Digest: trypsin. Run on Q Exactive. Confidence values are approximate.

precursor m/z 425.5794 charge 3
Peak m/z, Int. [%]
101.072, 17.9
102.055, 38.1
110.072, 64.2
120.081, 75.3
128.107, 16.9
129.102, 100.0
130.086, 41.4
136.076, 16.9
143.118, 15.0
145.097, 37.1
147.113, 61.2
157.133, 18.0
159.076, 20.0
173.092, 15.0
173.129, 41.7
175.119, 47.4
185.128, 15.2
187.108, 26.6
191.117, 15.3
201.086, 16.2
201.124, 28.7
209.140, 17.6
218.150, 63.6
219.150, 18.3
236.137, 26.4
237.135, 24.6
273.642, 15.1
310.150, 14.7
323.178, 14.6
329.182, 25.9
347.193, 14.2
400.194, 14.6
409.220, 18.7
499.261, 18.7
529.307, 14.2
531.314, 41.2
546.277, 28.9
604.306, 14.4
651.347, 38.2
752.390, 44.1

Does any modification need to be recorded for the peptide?
No, none to report.

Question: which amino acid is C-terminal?
Lysine, symbol K.

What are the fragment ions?
y1 +K (147.113) | y2 +A (218.150) | y3 +E (347.193) | y5 +LA (531.314) | b2 +TA (173.092) | b3 +H (310.150) | b4 +V (409.220) | b5 +H (546.277) | b5^2+ (273.642) | b6^2+ +V (323.178) | y1-H2O (129.102) | y1-NH3 (130.086) | y2-NH3 (201.124) | y3-H2O (329.182) | a2 (145.097) | LA-CO internal (157.133) | LA internal (185.128) | AE internal (201.086) | HV-CO internal (209.140) | HV internal (237.135) | imm. E (102.055) | imm. H (110.072)

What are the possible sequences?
{"TAHVHVVLAEAK": 0.99}

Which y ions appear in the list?
y1, y2, y3 and y5.